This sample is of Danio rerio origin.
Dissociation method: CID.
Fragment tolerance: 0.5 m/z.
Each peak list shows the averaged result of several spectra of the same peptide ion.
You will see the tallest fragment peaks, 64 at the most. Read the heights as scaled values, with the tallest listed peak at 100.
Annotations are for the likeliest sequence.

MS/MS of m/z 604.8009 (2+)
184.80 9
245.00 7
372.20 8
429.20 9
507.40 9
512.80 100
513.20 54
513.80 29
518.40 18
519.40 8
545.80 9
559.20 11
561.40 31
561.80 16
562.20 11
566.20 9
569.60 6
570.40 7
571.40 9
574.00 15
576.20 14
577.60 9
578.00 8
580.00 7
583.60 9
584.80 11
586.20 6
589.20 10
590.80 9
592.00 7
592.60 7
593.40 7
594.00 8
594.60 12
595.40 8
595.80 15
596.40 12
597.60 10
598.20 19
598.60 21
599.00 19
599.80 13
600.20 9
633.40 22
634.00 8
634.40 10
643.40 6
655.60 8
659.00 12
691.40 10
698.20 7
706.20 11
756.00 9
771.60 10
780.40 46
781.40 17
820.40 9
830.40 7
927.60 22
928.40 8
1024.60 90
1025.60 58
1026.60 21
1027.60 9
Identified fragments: 518.40 y(4), 633.40 y(5), 780.40 y(6), 927.60 y(7), 1024.60 y(8), 512.80 y(8)++, 561.40 y(9)++, 429.20 b(4), 691.40 b(6), 820.40 b(7), 595.80 p-H2O++, 519.40 y(4) M+1, 781.40 y(6) M+1, 928.40 y(7) M+1, 1025.60 y(8) M+1
Assignment: SPPFFDELTR
Est. probability: 99%
Modified residues: none | Elemental formula: C56H81N13O17 | Monoisotopic mass: 1207.5873 Da | Matched intensity: 45% | Backbone bonds with an ion: 7 of 9